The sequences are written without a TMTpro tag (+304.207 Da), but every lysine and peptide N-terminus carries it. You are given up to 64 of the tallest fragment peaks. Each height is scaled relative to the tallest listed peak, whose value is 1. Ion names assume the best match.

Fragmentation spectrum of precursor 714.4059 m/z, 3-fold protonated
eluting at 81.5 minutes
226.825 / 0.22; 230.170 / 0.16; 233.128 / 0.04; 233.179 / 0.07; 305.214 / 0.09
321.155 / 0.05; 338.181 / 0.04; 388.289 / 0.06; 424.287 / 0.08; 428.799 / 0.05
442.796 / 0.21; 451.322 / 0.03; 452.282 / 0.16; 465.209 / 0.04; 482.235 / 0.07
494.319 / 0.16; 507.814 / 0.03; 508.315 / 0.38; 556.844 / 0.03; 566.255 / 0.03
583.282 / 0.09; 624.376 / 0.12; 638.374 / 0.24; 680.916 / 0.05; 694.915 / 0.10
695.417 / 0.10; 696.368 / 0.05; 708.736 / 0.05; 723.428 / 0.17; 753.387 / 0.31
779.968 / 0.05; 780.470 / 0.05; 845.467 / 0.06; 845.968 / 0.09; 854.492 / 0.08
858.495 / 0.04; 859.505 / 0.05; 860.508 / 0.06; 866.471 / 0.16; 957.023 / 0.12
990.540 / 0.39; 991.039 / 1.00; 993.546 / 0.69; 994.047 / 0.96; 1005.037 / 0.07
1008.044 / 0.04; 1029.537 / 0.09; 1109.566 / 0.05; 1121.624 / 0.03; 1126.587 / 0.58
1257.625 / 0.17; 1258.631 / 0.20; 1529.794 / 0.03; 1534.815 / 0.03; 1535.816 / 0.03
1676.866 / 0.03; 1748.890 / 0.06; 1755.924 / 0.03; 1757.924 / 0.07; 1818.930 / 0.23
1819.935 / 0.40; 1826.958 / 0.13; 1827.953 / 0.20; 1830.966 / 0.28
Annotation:
y2	338.181
y4	482.235
y5	583.282
y6	696.368
y7	753.387
y8	866.471
y9	1029.537
y10	1126.587
y11	1257.625
y12++	845.467
b1	452.282
b2++	442.796
b3++	508.315
b4++	556.844
b5++	638.374
b6++	694.915
b7++	723.428
b8++	779.968
y2-NH3	321.155
y4-NH3	465.209
y5-NH3	566.255
y10-NH3	1109.566
a1	424.287
precursor-NH3+++	708.736
cleaved tag	305.214
b6++ M+1	695.417
b8++ M+1	780.470
y12++ M+1	845.968
y11 M+1	1258.631
Proposed peptides:
1. FKMPYIGLTGSYR (confidence 0.99)
Modified residues: only the fixed ones
Chemical formula: C88[13C]14H159N19[15N]4O24S
Calculated mass: 2140.2000 Da
Error: -1.9 ppm
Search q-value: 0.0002
Observed mass: 2140.196 Da
Order not fixed by the main ion series: G10-S11, Y12-R13

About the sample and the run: Proteins were subjected to digestion with trypsin. Acquired on Orbitrap Fusion Lumos.